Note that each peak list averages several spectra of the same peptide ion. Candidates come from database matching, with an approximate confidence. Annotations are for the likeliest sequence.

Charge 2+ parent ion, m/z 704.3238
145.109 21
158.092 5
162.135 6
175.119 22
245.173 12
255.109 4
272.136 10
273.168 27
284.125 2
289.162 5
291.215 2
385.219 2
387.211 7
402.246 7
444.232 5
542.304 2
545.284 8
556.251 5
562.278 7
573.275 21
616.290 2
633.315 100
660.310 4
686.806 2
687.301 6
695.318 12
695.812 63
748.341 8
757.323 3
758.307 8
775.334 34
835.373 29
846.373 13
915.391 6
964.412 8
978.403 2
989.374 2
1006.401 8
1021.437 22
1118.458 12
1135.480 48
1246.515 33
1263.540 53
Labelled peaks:
175.119 y1 +R
289.162 y2 +N
402.246 y3 +L
562.278 y4 +C[Carbamidomethyl]
633.315 y5 +A
748.341 y6 +D
835.373 y7 +S
964.412 y8 +E
1021.437 y9 +G
1135.480 y10 +N
273.168 b1 +[iTRAQ4plex]-Q
387.211 b2 +N
444.232 b3 +G
573.275 b4 +E
660.310 b5 +S
775.334 b6 +D
846.373 b7 +A
1006.401 b8 +C[Carbamidomethyl]
158.092 y1-NH3
272.136 y2-NH3
385.219 y3-NH3
616.290 y5-NH3
1118.458 y10-NH3
556.251 b4-NH3
757.323 b6-H2O
758.307 b6-NH3
989.374 b8-NH3
245.173 a1
545.284 a4
978.403 a8
695.318 prec-H2O++
695.812 prec-NH3++
145.109 tag ion
Best candidate: [iTRAQ4plex]-QNGESDAC[Carbamidomethyl]LNR
Posterior probability: 0.99
Modifications: an iTRAQ 4-plex tag on the N-terminus and carbamidomethylation on C8
Calculated mass: 1406.6330 Da
Explained intensity: 82%
Backbone bonds with an ion: 10 of 10
Residues whose order the peaks leave open: none

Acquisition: Species sampled: Plasmodium falciparum. Fragmentation type: HCD.